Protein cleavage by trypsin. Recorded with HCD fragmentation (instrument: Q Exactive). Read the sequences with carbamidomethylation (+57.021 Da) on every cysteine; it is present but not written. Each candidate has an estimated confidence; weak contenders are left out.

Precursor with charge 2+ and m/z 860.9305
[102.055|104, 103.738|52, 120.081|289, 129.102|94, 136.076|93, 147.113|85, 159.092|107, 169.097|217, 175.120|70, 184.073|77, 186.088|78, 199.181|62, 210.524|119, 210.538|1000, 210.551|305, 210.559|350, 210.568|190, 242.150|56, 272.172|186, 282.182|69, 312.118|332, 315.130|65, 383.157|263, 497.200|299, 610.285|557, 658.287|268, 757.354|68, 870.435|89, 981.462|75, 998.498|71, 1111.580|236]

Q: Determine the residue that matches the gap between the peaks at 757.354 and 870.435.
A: The gap is 113.081, which matches leucine or isoleucine (L/I), residue mass 113.084.

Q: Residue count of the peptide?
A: 15 residues.

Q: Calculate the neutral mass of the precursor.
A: With 1.00728 as the proton mass, (m/z − 1.00728) × 2 = 1719.846 Da.

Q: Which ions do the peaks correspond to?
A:
102.055 → immonium E
129.102 → y1-H2O
136.076 → immonium Y
147.113 → y1
186.088 → AN internal
242.150 → LQ internal
312.118 → b3
315.130 → EAN internal
383.157 → b4
497.200 → b5
610.285 → b6
658.287 → y5
757.354 → y6
870.435 → y7
981.462 → y8-NH3
998.498 → y8
1111.580 → y9

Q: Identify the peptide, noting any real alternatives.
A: (-17.03)-QAEANLLQLVCSTYK (confident, 99%)

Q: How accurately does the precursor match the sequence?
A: theoretical_mz=860.9324; error=-2.2 ppm.

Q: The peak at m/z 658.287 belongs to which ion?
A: m/z 658.287 is labelled y5, which refers to the last 5 residues (CSTYK), charge 1+.